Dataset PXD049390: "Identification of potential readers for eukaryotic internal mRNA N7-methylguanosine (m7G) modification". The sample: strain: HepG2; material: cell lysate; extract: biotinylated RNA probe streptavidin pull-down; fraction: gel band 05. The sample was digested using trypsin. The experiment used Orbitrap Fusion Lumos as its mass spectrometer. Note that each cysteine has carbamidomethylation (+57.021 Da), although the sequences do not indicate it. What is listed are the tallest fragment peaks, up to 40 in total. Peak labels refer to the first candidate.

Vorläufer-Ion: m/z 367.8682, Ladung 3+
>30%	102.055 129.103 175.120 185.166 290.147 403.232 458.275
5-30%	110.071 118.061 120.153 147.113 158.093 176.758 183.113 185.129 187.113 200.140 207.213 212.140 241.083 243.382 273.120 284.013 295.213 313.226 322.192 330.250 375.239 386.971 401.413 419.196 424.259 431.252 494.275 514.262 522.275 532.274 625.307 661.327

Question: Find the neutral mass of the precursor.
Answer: In daltons, 1100.583, from (m/z − 1.00728) × 3.

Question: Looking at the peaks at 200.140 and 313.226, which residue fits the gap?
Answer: Between the peaks lies a gap of 113.086, matching leucine or isoleucine (L/I), for which the residue mass is 113.084.

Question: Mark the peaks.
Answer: 175.120 = y1 +R, 290.147 = y2 +D, 403.232 = y3 +I, 532.274 = y4 +E, 200.140 = b2 +KA, 313.226 = b3 +L, 158.093 = y1-NH3, 273.120 = y2-NH3, 514.262 = y4-H2O, 183.113 = b2-NH3, 295.213 = b3-H2O, 424.259 = b4-NH3, 212.140 = b4-H2O²⁺, 185.129 = AL internal, 102.055 = Imm-E

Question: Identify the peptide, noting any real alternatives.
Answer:
1. KALQEEIDR - 99%